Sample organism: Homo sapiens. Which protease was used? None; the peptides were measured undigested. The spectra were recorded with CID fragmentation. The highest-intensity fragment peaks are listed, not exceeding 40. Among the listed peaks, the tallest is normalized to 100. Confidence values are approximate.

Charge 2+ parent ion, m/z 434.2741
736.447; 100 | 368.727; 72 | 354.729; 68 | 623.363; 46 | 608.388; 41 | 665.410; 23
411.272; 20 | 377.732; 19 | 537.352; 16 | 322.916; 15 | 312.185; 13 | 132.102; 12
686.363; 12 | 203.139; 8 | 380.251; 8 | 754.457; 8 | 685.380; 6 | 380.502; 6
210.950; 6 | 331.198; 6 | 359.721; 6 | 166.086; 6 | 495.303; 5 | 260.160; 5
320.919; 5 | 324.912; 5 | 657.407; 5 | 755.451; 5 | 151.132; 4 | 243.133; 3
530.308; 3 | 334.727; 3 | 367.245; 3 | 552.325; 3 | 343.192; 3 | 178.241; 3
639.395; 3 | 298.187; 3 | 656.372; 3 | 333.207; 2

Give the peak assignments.
y1 132.10 | y2 203.14 | y3 260.16 | y4 331.20 | b7++ 333.21 | b8-H2O++ 359.72 | b3 367.25 | b8++ 368.73 | y8++ 377.73 | int. PRGLA 495.30 | b5 537.35 | int. PRGLAG 552.33 | b6 608.39 | y7 657.41 | b7 665.41 | b8 736.45 | y8 754.46

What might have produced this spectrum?
LPRGLAGAL [99%]

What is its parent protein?
Beta-1,3-N-acetylglucosaminyltransferase manic fringe (MFNG, O00587), residues 5 to 13.

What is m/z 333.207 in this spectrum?
That peak, m/z 333.207, is b7++: the first 7 residues (LPRGLAG), charge 2+.